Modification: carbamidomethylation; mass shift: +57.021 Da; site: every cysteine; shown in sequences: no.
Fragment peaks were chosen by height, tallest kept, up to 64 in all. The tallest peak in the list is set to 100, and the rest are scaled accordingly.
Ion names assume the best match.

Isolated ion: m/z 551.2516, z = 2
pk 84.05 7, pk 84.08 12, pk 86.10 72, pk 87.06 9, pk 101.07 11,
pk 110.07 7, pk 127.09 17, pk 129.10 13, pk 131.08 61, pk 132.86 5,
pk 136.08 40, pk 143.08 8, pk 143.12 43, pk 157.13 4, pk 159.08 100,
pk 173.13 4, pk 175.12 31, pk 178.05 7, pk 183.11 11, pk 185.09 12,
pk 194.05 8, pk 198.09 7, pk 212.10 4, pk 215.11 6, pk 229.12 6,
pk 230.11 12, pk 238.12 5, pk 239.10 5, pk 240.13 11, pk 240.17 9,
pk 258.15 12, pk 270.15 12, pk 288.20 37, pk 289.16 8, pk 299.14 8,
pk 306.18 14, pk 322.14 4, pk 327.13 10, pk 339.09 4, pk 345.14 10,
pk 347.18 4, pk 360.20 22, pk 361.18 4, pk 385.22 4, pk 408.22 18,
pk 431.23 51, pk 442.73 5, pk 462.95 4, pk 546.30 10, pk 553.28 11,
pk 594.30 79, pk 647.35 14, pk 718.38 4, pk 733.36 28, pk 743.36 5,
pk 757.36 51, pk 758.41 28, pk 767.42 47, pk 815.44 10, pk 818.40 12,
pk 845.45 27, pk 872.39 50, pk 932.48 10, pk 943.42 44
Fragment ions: 131.08: a2, 136.08: Imm-Y, 143.08: internal AA, 159.08: b2, 175.12: y1, 212.10: b3-H2O, 215.11: y2-NH3, 230.11: b3, 289.16: y3, 327.13: b4-H2O, 345.14: b4, 360.20: y4, 431.23: y5, 594.30: y6, 757.36: y7, 872.39: y8, 943.42: y9
Possible sequences:
1) SAADYYAAGGR (0.99)
Calculated mass: 1100.4887 Da
Precursor error: -0.0 ppm
Explained intensity: 48%

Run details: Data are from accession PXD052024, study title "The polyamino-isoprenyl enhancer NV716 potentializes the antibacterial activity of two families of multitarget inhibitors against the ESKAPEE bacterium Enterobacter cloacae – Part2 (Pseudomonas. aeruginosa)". Organism(s): Pseudomonas aeruginosa BWHPSA046. Lysate (1 mg/mL) incubated with CyC32yne 200 µM or DMSO overnight; click reaction with desthiobiotin-PEG3-azide; acetone precipitation; streptavidin enrichment; in-gel trypsin digestion; nanoLC-MS/MS on Q Exactive Plus (HCD). Conditions of this sample: strain: PAO1; material: total cell lysate; extract: streptavidin enrichment of desthiobiotin-clicked proteins. Digestion: trypsin. The spectra were recorded on Q Exactive Plus. Fragments with a clear isotope pattern were recalculated as singly charged ions.